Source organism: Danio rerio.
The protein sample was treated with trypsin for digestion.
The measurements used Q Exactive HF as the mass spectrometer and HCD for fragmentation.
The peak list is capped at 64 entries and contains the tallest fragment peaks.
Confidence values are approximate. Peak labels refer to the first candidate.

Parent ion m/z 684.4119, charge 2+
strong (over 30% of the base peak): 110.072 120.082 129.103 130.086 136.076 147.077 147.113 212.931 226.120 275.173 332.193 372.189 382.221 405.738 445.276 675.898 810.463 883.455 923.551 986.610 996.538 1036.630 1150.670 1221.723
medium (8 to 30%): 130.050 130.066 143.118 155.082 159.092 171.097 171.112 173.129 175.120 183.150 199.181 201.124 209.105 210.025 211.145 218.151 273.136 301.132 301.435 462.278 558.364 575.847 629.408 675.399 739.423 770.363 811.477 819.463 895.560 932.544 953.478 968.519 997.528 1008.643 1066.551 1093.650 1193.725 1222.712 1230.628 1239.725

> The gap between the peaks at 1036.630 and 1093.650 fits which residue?
Measured gap 57.020 versus residue mass 57.021: a match to glycine (G).

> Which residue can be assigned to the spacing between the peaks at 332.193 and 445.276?
gap=113.083; residue=leucine or isoleucine (L/I); residue mass=113.084

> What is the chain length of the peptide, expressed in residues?
Peptide length = 13 residues.

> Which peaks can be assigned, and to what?
147.113 (y_1), 218.151 (y_2), 275.173 (y_3), 332.193 (y_4), 445.276 (y_5), 558.364 (y_6), 629.408 (y_7), 986.610 (y_10), 226.120 (b_2), 382.221 (b_3), 739.423 (b_6), 810.463 (b_7), 405.738 (b_7(2+)), 923.551 (b_8), 462.278 (b_8(2+)), 1036.630 (b_9), 1093.650 (b_10), 1150.670 (b_11), 575.847 (b_11(2+)), 1221.723 (b_12), 129.103 (y_1-H2O), 130.086 (y_1-NH3), 201.124 (y_2-NH3), 895.560 (a_8), 1008.643 (a_9), 1193.725 (a_12), 675.399 (precursor-H2O(2+)), 675.898 (precursor-NH3(2+)), 143.118 (internal LG-CO), 171.112 (internal LG), 120.082 (imm(F))

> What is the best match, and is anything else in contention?
PQRPFLAILGGAK
Confidence: 99%

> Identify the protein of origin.
Phosphoglycerate kinase (pgk1, Q7ZV29), residues 204 to 216.

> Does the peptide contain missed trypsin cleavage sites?
Missed sites: 0.

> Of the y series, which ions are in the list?
y1, y2, y3, y4, y5, y6, y7 and y10.

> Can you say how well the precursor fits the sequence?
The m/z calculates to 684.4115, so the error is +0.5 ppm.